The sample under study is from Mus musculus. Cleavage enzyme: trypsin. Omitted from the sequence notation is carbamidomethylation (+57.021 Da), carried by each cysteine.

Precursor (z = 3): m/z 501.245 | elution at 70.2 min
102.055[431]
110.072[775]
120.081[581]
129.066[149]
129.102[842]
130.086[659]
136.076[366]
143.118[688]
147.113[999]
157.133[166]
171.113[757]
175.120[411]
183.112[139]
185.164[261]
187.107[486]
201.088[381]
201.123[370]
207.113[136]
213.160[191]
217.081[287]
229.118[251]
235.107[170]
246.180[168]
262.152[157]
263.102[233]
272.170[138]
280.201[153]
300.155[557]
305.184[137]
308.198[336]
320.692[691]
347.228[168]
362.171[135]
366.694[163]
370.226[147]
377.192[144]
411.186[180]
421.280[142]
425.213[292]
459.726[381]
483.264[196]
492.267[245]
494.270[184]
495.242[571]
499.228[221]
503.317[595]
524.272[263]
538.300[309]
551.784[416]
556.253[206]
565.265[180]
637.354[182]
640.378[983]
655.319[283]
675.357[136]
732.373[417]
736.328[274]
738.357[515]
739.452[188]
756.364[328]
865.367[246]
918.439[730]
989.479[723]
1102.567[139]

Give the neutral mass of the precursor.
A neutral mass of 1500.713 Da follows from (m/z − 1.00728) × 3.

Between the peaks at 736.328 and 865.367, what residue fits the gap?
The residue mass of glutamate (E) is 129.043, which matches the gap of 129.039.

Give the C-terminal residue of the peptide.
K (lysine).

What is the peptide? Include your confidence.
- TDPPIIEGNMESAK, near certain, 99%

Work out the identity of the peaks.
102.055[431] immonium E
110.072[775] ?
120.081[581] ?
129.066[149] ?
129.102[842] y1-H2O
130.086[659] y1-NH3
136.076[366] ?
143.118[688] ?
147.113[999] y1
157.133[166] ?
171.113[757] ?
175.120[411] ?
183.112[139] ?
185.164[261] ?
187.107[486] ?
201.088[381] ?
201.123[370] y2-NH3
207.113[136] ?
213.160[191] ?
217.081[287] b2
229.118[251] ?
235.107[170] ?
246.180[168] ?
262.152[157] ?
263.102[233] ?
272.170[138] ?
280.201[153] ?
300.155[557] ?
305.184[137] y3
308.198[336] ?
320.692[691] ?
347.228[168] ?
362.171[135] ?
366.694[163] ?
370.226[147] ?
377.192[144] ?
411.186[180] b4
421.280[142] ?
425.213[292] ?
459.726[381] ?
483.264[196] ?
492.267[245] ?
494.270[184] ?
495.242[571] parent-H2O 3+
499.228[221] ?
503.317[595] ?
524.272[263] b5
538.300[309] ?
551.784[416] ?
556.253[206] ?
565.265[180] y5
637.354[182] b6
640.378[983] ?
655.319[283] ?
675.357[136] ?
732.373[417] ?
736.328[274] y7
738.357[515] ?
739.452[188] ?
756.364[328] ?
865.367[246] y8
918.439[730] ?
989.479[723] ?
1102.567[139] ?
Probably co-isolated: VAEVLAGEGHLYSR, 3+, precursor 500.93. Ions: 171.11 (b2) | 175.12 (y1) | 262.15 (y2) | 300.16 (b3) | 425.21 (y3) | 538.30 (y4) | 675.36 (y5) | 732.37 (y6) | 918.44 (y8) | 989.48 (y9) | 1102.57 (y10)